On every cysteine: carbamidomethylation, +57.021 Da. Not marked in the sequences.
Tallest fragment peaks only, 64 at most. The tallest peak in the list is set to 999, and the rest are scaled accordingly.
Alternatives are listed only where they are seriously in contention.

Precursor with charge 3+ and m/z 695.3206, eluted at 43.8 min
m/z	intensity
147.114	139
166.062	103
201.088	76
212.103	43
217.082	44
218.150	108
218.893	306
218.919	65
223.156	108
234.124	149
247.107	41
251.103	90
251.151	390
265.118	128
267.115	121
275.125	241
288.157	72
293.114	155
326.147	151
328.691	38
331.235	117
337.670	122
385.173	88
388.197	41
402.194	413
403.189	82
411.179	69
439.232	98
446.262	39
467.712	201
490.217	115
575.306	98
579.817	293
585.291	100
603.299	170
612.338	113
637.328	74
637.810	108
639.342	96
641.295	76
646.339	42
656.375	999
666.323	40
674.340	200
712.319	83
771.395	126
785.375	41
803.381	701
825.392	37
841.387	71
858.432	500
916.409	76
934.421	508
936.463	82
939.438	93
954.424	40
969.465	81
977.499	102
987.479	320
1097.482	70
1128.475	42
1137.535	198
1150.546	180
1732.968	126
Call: HHQSIAEMYESDPNNLAK
Assignment confidence: almost certain, 99%
Chemical formula: C88H134N26O31S
Theoretical neutral mass: 2082.9429 Da
Precursor mass error: -1.4 ppm
Matched intensity: 69%
Bonds covered: 14 of 17
Organism: Drosophila melanogaster
Precursor neutral mass: 2082.940 Da
Order not fixed by the main ion series: P13-N15
Fragment ions:
147.114  y1
201.088  internal AE
212.103  internal PN
217.082  internal ES
218.150  y2
265.118  internal YE-28
275.125  b2
293.114  internal YE
326.147  internal PNN
328.691  y6^2
331.235  y3
337.670  b6^2
385.173  b3-18
402.194  b7^2
403.189  b3
439.232  internal PNNL
467.712  b8^2
490.217  b4
575.306  a5
585.291  b5-18
603.299  b5
639.342  y6-17
641.295  y11^2
646.339  a6
656.375  y6
674.340  b6
771.395  y7
785.375  b7-18
803.381  b7
841.387  y15^2
858.432  y8
916.409  b8-18
934.421  b8
969.465  y9-18
987.479  y9
1097.482  b9
1150.546  y10

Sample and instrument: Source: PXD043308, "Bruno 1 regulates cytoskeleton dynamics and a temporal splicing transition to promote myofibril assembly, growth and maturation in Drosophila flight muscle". Sample species: Drosophila melanogaster. Conditions of this sample: material: flight muscle. Protease: trypsin. Fragmentation by HCD; spectra measured on Q Exactive HF.